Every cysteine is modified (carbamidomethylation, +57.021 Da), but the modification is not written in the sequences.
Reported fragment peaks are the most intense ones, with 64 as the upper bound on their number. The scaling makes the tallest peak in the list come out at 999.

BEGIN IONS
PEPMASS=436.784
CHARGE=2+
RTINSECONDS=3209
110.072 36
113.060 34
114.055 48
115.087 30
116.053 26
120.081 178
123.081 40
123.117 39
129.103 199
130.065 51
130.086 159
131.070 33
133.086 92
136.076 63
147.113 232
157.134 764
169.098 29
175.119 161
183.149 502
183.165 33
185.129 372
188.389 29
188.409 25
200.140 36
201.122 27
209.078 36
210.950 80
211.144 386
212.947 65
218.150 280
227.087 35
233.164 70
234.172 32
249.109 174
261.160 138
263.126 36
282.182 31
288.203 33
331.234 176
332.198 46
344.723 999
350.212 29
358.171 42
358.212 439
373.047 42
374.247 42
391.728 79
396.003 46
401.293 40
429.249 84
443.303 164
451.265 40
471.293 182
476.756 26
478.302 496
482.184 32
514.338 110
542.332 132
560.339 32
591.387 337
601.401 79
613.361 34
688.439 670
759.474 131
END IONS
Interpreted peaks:
- 147.113: y1 +K
- 218.150: y2 +A
- 331.234: y3 +L
- 478.302: y4 +F
- 591.387: y5 +L
- 688.439: y6 +P
- 344.723: y6++
- 759.474: y7 +A
- 185.129: b2 +IA
- 282.182: b3 +P
- 542.332: b5 +LF
- 129.103: y1-H2O
- 130.086: y1-NH3
- 200.140: y2-H2O
- 201.122: y2-NH3
- 157.134: a2
- 514.338: a5
- 169.098: internal-AP
- 183.149: internal-PL-CO
- 211.144: internal-PL
- 233.164: internal-LF-CO
- 261.160: internal-LF
- 332.198: internal-FLA
- 358.212: internal-PLF
- 429.249: internal-APLF
- 471.293: internal-PLFL
- 120.081: immonium F
Leading candidate: IAPLFLAK
Confidence: 0.99
Also possible: n/a
Backbone bonds with an ion: 7 of 7
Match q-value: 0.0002
From protein: ATPase family AAA domain-containing protein 5 (Atad5, Q4QY64)
Position in protein: 778-785
Taxon: Mus musculus
Residues the ladder does not order: none

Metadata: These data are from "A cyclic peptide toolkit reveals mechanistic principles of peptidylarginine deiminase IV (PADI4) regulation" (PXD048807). Sampled organism(s): Mus musculus. Cleaved with trypsin. MS instrument: Q Exactive | fragmentation: HCD.